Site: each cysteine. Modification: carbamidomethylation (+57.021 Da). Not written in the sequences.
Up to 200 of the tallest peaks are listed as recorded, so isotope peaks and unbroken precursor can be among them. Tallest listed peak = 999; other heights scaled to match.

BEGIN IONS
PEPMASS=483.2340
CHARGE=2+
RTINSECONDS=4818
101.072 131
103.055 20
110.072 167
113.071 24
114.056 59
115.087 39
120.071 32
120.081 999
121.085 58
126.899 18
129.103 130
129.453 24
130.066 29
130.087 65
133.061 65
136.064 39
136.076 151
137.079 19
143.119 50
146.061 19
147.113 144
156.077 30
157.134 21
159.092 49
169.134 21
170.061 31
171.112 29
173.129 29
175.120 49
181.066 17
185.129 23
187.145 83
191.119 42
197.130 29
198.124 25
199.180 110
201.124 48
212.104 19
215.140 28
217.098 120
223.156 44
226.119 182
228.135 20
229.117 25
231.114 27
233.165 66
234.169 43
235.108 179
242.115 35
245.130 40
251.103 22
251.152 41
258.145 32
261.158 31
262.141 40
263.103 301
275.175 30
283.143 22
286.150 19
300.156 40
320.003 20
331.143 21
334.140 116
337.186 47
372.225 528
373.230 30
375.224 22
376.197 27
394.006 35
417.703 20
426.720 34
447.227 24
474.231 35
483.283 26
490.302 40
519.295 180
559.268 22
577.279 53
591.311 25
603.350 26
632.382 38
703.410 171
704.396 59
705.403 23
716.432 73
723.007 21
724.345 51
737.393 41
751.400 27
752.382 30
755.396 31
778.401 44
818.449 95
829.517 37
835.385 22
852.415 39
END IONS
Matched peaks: y1 +K 147.113; y2 +D 262.141; y3 +I 375.224; y5 +SD 577.279; y6 +F 724.345; y7 +Q 852.415; b1 +[+42.0106]-A 114.056; b2 +Q 242.115; y1-H2O 129.103; y1-NH3 130.087; y5-H2O 559.268; y7-NH3 835.385; y7-H2O^2 417.703; precursor-H2O^2 474.231; imm Q 101.072; imm F 120.081; imm F 13C 121.085
Proposed peptide: [+42.0106]-AQFSDIDK
Estimated confidence: high
Modifications: acetylation on the N-terminus
Theoretical neutral mass: 964.4502 Da
Mass error: +3.4 ppm
Bond coverage: 6 of 7
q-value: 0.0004
Apparently also in the isolation window: FDALFPQK/2 at m/z 483.26, with b2 263.103; b3 334.140; y3 372.225; b4 447.227; y4 519.295; y5 632.382; y6 703.410

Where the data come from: The peptides come from proteins digested with trypsin. Acquired with HCD fragmentation.